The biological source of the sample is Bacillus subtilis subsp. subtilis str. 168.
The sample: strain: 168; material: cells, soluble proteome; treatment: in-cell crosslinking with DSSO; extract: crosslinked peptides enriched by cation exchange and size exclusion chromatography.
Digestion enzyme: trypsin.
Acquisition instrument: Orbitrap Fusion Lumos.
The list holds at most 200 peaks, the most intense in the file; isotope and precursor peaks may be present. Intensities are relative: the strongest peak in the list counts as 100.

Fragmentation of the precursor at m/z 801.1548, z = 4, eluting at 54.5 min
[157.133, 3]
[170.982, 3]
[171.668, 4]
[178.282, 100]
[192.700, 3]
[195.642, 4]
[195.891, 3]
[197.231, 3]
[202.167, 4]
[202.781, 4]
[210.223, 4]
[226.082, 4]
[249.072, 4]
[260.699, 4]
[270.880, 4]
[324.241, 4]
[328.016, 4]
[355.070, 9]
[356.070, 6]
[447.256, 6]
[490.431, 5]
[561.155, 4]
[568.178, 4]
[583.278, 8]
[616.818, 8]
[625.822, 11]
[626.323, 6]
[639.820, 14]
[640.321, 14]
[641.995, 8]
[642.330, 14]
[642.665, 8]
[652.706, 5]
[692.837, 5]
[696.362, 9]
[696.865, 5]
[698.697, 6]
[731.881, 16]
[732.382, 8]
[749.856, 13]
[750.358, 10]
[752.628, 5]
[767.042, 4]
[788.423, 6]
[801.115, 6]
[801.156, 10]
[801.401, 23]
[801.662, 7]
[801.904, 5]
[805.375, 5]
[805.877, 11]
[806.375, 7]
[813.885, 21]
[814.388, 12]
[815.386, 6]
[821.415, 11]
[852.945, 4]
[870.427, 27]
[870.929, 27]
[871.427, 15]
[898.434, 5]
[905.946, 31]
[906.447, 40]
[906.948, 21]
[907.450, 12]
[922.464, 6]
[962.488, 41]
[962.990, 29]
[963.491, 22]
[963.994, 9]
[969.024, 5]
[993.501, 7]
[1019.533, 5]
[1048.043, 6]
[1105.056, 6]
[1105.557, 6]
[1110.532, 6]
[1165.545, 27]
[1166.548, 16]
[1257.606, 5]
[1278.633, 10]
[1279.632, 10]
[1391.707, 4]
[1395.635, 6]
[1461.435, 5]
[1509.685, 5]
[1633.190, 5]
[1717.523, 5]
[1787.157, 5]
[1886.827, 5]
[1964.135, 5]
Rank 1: DAVHIGEVTADGILAIQNQDGQQMIHAQTK (fairly confident, 90%)
Molecular formula: C135H221N41O47S
Bond coverage: 12 of 29
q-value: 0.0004
From protein: Phosphoribosylformylglycinamidine synthase subunit PurL (purL, P12042)
Organism: Bacillus subtilis
Observed mass: 3200.590 Da
Order taken from the database: D1-V8, Q19-H26, A27-K30
Assignments: 447.256 y4, 583.278 b12²⁺, 639.820 b13²⁺, 640.321 b13²⁺ M+1, 641.995 y17³⁺, 642.330 y17³⁺ M+1, 642.665 y17³⁺ M+2, 692.837 y12²⁺, 696.362 b14²⁺, 696.865 b14²⁺ M+1, 698.697 y19³⁺, 731.881 b15²⁺, 732.382 b15²⁺ M+1, 749.856 y13²⁺, 750.358 y13²⁺ M+1, 788.423 b16²⁺, 801.156 precursor⁴⁺, 801.401 precursor⁴⁺ M+1, 805.375 y14-NH3²⁺, 813.885 y14²⁺, 814.388 y14²⁺ M+1, 821.415 b8, 870.427 y15²⁺, 870.929 y15²⁺ M+1, 871.427 y15²⁺ M+2, 905.946 y16²⁺, 906.447 y16²⁺ M+1, 906.948 y16²⁺ M+2, 907.450 y16²⁺ M+3, 922.464 b9, 962.488 y17²⁺, 962.990 y17²⁺ M+1, 963.491 y17²⁺ M+2, 963.994 y17²⁺ M+3, 993.501 b10, 1105.056 y20²⁺, 1105.557 y20²⁺ M+1, 1165.545 b12, 1166.548 b12 M+1, 1278.633 b13, 1279.632 b13 M+1, 1391.707 b14